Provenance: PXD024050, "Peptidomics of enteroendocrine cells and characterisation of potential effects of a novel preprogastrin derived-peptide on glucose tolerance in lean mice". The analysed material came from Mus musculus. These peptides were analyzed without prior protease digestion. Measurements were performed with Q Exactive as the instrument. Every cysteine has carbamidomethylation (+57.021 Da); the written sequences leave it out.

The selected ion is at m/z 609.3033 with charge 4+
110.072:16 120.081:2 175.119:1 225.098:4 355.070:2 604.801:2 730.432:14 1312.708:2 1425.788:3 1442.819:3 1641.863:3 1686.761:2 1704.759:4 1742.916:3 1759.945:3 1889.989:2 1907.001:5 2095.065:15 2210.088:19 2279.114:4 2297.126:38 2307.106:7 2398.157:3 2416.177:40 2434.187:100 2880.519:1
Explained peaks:
mz,ion
2434.187,p
2297.126,y20
2210.088,y19
110.072,imm(H)
2095.065,y18
730.432,y6
1907.001,y16
2279.114,y20-H2O
1704.759,b15
225.098,b2
1742.916,y15-NH3
1759.945,y15
1641.863,y14-NH3
1442.819,y12
1425.788,y12-NH3
604.801,p-H2O 4+
1889.989,y16-NH3
1312.708,y11-NH3
1686.761,b15-H2O
120.081,imm(F)
175.119,y1
Potential peptides: {"HSDGMFTSELSRLQDSARLQR": "90%"}
PTMs: none; Mass error: +0.9 ppm; Share of listed intensity explained: 82%; Bonds covered: 8 of 20; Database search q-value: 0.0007; Source protein: Secretin (Sct, Q08535); Protein positions: 32-52